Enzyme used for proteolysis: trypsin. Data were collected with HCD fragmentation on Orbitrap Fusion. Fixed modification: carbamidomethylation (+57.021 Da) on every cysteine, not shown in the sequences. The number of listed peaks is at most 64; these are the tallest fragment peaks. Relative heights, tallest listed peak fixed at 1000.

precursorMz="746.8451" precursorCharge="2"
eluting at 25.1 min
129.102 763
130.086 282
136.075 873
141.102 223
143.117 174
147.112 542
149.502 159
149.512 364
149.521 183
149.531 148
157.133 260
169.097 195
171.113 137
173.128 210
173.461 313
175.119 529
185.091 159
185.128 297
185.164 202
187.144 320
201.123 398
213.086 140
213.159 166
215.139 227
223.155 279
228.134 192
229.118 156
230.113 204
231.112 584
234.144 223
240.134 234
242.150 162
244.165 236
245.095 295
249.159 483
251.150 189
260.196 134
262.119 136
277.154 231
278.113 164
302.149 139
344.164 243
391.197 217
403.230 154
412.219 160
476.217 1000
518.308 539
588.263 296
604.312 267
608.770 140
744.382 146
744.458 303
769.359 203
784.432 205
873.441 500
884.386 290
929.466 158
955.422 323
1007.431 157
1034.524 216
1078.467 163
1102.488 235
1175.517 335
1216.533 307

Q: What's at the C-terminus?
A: Arginine, i.e. R.

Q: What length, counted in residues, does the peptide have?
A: The peptide is 12 residues long.

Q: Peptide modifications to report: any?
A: No.

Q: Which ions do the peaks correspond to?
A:
* 175.119 = y1
* 403.230 = y3
* 769.359 = y6
* 884.386 = y7
* 955.422 = y8
* 1102.488 = y9
* 1216.533 = y10
* 608.770 = y10(2+)
* 277.154 = b2
* 391.197 = b3
* 249.159 = a2
* 136.075 = immonium Y

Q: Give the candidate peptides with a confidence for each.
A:
#1 LYNFADNHDVER | 99%

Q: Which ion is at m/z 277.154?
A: The ion observed at m/z 277.154 is b2. It represents the first 2 residues (LY), charge 1+.

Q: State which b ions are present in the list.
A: b2 and b3.

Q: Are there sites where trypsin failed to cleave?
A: Zero.